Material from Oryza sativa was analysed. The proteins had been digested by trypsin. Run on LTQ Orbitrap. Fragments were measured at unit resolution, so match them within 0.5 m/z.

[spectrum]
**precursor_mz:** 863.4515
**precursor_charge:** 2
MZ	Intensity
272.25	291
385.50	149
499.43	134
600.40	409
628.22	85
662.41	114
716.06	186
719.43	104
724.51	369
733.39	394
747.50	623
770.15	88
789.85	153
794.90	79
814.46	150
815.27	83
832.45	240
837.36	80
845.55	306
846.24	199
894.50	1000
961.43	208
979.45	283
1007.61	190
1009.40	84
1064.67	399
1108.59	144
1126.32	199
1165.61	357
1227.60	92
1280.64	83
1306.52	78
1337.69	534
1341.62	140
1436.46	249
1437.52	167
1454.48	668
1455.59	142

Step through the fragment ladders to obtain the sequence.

Precursor at m/z 863.4515 and 2+, hence neutral mass 1724.888 Da.

y ions read from the C-terminal end; the starting point is water plus a proton (19.018):
y2 272.25: +253.23 = a gap that may be P + R (this step gives no order)
y3 385.50: +113.25 = L/I
y4 499.43: +113.93 = N
y5 600.40: +100.97 = T
y6 747.50: +147.10 = F
y7 894.50: +147.00 = F
y8 1007.61: +113.11 = L/I
y9 1064.67: +57.06 = G
y10 1165.61: +100.94 = T
y11 1280.64: +115.03 = D
y12 1337.69: +57.05 = G
Delta mass, final y ion to intact peptide (MH+): 388.21 = residues not identified by this step

b ions in order from the N-terminus, measured from a proton (1.007):
b? 662.41: +661.40 = residues not identified by this step
b? 719.43: +57.02 = G
b? 832.45: +113.02 = L/I
b? 979.45: +147.00 = F
b? 1227.60: +248.15 = a gap that may be F + T, or M(+15.99) + T (this step gives no order)
b? 1341.62: +114.02 = N
b? 1454.48: +112.86 = L/I
The whole peptide (MH+ - H2O) lies 253.41 above the last b ion, matching a gap that may be P + R (this step gives no order)

Partial sequence: <gap 388.21>GDTGLFFTNL<gap 253.23>. Any L could be I.

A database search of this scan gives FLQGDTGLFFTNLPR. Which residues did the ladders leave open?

The gap of 388.21 is FLQ, calculated 388.211.
The gap of 253.23 is PR, calculated 253.154.
Whole peptide: calculated 1724.889 Da, measured 1724.888.

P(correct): 0.99
Peaks accounted for: {"272.25": "y2", "385.50": "y3", "499.43": "y4", "600.40": "y5", "747.50": "y6", "894.50": "y7", "1007.61": "y8", "1064.67": "y9", "1165.61": "y10", "1280.64": "y11", "1337.69": "y12", "733.39": "y13²⁺", "789.85": "y14²⁺", "662.41": "b6", "719.43": "b7", "832.45": "b8", "979.45": "b9", "1227.60": "b11", "1341.62": "b12", "1454.48": "b13", "724.51": "y13-H2O²⁺", "814.46": "b8-H2O", "961.43": "b9-H2O", "1108.59": "b10-H2O", "815.27": "b8-H2O 13C", "1455.59": "b13 13C"}